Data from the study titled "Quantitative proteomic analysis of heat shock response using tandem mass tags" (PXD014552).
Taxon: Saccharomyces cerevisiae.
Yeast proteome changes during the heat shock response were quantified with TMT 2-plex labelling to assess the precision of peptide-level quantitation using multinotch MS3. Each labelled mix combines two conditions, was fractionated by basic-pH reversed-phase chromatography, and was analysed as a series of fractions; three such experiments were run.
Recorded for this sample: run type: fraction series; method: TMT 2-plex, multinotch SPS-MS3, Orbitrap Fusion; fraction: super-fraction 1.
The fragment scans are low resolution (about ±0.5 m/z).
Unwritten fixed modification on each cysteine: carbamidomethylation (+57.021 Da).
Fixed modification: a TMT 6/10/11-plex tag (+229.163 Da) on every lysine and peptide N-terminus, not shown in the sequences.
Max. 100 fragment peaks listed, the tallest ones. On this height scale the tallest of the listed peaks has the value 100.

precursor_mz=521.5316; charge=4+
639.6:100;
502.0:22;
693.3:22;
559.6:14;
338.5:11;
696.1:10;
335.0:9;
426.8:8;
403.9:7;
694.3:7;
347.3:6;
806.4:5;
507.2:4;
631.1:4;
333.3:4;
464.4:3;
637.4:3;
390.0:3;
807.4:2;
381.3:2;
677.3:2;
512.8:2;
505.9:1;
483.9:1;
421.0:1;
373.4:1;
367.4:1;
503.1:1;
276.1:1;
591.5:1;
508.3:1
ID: YNWICDPVHKHR [high, 99%]
PTMs: only the fixed ones
Theoretical neutral mass: 2082.0987 Da
From protein: Large ribosomal subunit protein eL15A (RPL15A, P05748)
Position in protein: 148-159
Taxon: Saccharomyces cerevisiae
Order taken from the database: Y1-N2, P7-R12
Assignments: 335.0 y(6)+++ or y(3)++; 426.8 y(8)+++; 464.4 y(9)+++; 502.0 y(6)++; 507.2 b(2); 508.3 b(2) iso1; 559.6 y(7)++; 639.6 y(8)++ or b(8)++; 693.3 b(3); 694.3 b(3) iso1; 696.1 y(9)++